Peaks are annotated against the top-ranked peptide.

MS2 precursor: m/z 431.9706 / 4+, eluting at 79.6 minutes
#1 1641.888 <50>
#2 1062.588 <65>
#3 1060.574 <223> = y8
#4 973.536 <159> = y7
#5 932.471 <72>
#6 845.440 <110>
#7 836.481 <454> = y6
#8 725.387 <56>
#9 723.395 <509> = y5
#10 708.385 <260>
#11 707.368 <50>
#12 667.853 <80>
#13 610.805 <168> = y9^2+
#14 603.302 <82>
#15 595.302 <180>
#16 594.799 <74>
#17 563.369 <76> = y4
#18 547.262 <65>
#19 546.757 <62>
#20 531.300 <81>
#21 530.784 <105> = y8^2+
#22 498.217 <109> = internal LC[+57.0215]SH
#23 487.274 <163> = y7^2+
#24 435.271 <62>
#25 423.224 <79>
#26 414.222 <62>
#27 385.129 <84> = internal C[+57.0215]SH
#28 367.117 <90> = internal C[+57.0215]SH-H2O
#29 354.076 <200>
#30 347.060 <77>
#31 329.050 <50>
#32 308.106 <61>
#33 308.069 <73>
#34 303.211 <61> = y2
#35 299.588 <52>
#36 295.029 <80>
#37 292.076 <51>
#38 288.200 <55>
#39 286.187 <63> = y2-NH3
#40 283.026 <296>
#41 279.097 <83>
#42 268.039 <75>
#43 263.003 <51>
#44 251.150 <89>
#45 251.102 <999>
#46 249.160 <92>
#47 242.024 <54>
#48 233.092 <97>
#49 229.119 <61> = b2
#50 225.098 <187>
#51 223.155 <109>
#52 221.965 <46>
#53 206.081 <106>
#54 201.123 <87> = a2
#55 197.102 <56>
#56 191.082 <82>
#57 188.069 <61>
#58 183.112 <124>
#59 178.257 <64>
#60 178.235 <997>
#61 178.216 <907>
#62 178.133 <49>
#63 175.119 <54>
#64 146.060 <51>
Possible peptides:
#1 IDYLC[+57.0215]SHLC[+57.0215]FLRK 0.99
PTMs: carbamidomethylation on C5 and carbamidomethylation on C9; Chemical formula: C77H121N21O20S2; Monoisotopic mass: 1723.8538 Da; Precursor error: -0.3 ppm; Share of listed intensity explained: 26%; Backbone bonds with an ion: 8 of 12; Precursor neutral mass: 1723.853 Da

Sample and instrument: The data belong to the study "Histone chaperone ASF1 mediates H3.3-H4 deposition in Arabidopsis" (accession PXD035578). The origin of the sample is Arabidopsis thaliana. Sample details: strain: Col-0; method: IP-MS, 140 min gradient, Orbitrap. Digestion of the proteins employed trypsin. Fragmentation = HCD.